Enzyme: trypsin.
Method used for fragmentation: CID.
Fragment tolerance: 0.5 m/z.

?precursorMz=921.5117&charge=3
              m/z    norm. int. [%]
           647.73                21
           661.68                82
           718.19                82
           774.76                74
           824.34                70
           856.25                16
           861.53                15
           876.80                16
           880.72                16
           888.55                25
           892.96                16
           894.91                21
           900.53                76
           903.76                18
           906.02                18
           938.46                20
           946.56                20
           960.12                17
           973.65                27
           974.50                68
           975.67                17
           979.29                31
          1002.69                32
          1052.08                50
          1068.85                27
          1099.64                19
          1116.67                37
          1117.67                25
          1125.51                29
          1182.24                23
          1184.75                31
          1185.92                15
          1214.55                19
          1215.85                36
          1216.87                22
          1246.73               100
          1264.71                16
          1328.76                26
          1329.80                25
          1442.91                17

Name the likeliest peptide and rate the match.
#1 [TMT6plex]-DFQALGLPLHLLVNNAGVM[Oxidation]LEPR 0.99

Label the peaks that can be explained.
{"b10 2+ or y5": 661.68, "b11 2+": 718.19, "b12 2+": 774.76, "b13 2+": 824.34, "b6": 861.53, "y8": 888.55, "y16 2+": 894.91, "b15 2+": 938.46, "a7": 946.56, "b16 2+": 973.65, "b7": 974.50, "b7 isotope": 975.67, "y9": 1002.69, "b18 2+": 1052.08, "y10-NH3": 1099.64, "y10": 1116.67, "y10 isotope": 1117.67, "b19 2+": 1125.51, "b9": 1184.75, "b9 isotope": 1185.92, "y11": 1215.85, "y11 isotope": 1216.87, "y12": 1328.76, "y12 isotope": 1329.80}